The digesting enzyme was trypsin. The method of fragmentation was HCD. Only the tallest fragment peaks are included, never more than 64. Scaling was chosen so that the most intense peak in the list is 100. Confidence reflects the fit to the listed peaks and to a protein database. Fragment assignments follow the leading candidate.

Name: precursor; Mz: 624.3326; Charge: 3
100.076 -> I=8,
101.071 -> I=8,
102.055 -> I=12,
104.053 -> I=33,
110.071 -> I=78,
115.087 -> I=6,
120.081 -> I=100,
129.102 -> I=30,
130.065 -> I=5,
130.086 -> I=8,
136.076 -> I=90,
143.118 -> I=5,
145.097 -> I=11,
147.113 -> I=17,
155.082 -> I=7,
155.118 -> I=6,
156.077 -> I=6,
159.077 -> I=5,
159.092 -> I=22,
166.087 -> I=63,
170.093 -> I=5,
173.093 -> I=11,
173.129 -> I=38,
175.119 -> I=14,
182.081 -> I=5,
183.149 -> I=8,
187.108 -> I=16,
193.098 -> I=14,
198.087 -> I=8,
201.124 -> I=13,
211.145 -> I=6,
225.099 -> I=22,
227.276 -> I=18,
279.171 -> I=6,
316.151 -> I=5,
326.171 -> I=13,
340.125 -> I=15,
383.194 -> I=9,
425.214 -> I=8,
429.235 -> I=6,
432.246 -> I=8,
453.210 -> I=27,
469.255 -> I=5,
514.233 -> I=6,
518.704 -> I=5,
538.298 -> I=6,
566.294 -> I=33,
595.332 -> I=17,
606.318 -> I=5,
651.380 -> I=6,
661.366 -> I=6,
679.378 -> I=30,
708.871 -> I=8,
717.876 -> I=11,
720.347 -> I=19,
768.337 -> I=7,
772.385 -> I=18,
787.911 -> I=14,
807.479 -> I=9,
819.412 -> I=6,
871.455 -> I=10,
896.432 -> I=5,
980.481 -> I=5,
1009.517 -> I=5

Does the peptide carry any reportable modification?
No, none to report.

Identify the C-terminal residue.
Phenylalanine (F)

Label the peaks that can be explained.
m/z 166.087: y1
m/z 279.171: y2
m/z 225.099: b2
m/z 340.125: b3
m/z 453.210: b4
m/z 566.294: b5
m/z 679.378: b6
m/z 807.479: b7
m/z 595.332: b11++
m/z 717.876: b14++
m/z 661.366: b6-H2O
m/z 708.871: b14-H2O++
m/z 787.911: b16-H2O++
m/z 425.214: a4
m/z 538.298: a5
m/z 651.380: a6
m/z 159.077: internal AS
m/z 173.129: internal SI-CO
m/z 183.149: internal PL-CO
m/z 201.124: internal SI
m/z 211.145: internal PL
m/z 316.151: internal SDI
m/z 326.171: internal PLD
m/z 383.194: internal PLDG
m/z 429.235: internal SDII
m/z 514.233: internal PLDGM
m/z 104.053: imm(M)
m/z 110.071: imm(H)
m/z 120.081: imm(F)

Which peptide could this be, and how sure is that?
HSDIILKPLDGMGGASIF
Confidence: 0.99

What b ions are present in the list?
b2, b3, b4, b5, b6, b7, b11 and b14.